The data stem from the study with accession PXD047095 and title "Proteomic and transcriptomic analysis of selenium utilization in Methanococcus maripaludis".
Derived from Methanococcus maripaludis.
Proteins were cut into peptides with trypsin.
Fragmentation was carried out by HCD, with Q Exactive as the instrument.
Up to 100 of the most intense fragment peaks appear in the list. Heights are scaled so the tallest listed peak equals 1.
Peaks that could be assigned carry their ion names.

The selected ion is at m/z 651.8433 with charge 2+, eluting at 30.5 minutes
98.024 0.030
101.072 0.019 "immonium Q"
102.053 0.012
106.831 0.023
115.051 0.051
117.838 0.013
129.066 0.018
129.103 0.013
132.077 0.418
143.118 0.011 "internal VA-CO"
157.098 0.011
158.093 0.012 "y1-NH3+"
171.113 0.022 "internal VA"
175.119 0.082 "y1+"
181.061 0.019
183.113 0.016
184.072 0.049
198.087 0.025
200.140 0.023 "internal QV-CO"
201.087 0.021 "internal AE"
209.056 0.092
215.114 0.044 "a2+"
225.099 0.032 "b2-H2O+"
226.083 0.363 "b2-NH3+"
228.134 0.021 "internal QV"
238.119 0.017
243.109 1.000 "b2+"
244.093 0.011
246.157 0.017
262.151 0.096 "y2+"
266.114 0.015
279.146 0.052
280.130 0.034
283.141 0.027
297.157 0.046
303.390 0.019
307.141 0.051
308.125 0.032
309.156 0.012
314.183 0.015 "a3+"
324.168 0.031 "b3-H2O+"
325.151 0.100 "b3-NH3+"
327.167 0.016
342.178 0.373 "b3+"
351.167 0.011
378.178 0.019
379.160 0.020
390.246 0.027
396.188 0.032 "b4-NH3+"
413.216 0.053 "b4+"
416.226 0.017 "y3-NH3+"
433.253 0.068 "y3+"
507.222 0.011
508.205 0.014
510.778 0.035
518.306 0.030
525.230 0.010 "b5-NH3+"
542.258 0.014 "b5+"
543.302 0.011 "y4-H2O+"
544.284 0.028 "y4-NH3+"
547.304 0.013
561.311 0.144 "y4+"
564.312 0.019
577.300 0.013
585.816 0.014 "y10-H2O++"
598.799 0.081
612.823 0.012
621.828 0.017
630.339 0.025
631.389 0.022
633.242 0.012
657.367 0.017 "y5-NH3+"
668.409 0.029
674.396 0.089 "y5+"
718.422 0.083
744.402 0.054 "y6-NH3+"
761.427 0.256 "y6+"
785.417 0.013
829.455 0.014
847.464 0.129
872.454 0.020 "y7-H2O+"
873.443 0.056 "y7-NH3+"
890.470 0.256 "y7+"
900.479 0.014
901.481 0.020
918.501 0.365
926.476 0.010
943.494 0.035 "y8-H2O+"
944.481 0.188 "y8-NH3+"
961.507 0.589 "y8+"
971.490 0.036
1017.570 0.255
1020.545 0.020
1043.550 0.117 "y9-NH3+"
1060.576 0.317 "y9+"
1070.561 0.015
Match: NQVAESIQK(carb)SR - 90%
Modifications: carbamylation on K9
Formula: C52H91N19O20
Calculated mass: 1301.6688 Da
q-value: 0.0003
Measured neutral mass: 1301.672 Da
Order not shown by the fragments: N1-Q2